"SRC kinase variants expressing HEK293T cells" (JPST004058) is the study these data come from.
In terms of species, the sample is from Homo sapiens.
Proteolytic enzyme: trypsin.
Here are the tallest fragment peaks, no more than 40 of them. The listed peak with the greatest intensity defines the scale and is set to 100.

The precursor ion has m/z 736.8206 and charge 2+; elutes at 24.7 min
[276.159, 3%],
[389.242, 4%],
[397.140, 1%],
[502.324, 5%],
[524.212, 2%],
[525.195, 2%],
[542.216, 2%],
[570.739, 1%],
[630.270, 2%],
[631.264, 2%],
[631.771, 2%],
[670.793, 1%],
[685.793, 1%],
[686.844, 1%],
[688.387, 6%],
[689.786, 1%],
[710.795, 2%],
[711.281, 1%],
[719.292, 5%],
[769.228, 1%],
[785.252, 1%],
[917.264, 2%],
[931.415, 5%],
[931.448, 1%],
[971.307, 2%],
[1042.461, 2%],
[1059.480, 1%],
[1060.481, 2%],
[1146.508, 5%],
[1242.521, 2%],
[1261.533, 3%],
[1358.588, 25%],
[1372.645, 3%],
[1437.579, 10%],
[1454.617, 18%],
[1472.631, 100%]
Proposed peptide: NPDSQY[Phospho]GELIEK, probability 0.99
PTMs: phosphorylation on Y6 | Monoisotopic mass: 1471.6232 Da | Backbone bonds with an ion: 9 of 11 | From protein: UMP-CMP kinase (CMPK1, P30085) | Position in protein: 44-55 | Taxon: Homo sapiens
Identified fragments: 276.159 y2, 389.242 y3, 397.140 b4-NH3, 502.324 y4, 524.212 b5-H2O, 525.195 b5-NH3, 542.216 b5, 631.264 y10++, 631.771 y10++ 13C, 670.793 y11-H2O++, 688.387 y6, 785.252 b6, 931.415 y7, 971.307 b8, 1042.461 y8-NH3, 1059.480 y8, 1146.508 y9, 1261.533 y10, 1358.588 y11, 1472.631 parent